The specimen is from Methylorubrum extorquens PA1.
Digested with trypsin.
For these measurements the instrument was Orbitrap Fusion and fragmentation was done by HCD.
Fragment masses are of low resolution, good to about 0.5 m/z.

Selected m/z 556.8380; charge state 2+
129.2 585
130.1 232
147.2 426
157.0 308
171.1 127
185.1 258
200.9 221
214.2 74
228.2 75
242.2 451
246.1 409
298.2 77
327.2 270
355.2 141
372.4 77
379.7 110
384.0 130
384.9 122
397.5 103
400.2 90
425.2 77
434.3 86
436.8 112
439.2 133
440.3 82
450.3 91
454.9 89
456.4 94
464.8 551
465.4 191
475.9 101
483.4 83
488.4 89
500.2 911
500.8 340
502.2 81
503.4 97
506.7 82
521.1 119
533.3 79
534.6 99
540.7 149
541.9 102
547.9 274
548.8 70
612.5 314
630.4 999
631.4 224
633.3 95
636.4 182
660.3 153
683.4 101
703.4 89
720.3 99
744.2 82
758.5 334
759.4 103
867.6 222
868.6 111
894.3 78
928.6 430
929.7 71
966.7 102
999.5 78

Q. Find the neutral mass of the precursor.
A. In daltons, 1111.661, from (m/z − 1.00728) × 2.

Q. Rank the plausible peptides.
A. IAGLKPGTEVK
Chance of being right: 99%

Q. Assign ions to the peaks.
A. 129.2 = y1-H2O, 147.2 = y1, 157.0 = a2, 185.1 = b2, 214.2 = a3, 228.2 = y2-H2O, 242.2 = b3, 246.1 = y2, 327.2 = a4, 355.2 = b4, 379.7 = y7++, 434.3 = b9++, 464.8 = y9++, 465.4 = b5-H2O, 483.4 = b5, 500.2 = y10++, 533.3 = y5, 547.9 = precursor-H2O++, 630.4 = y6, 631.4 = y6 M+1, 758.5 = y7, 759.4 = y7 M+1, 867.6 = b9, 868.6 = b9 M+1, 928.6 = y9, 929.7 = y9 M+1, 966.7 = b10, 999.5 = y10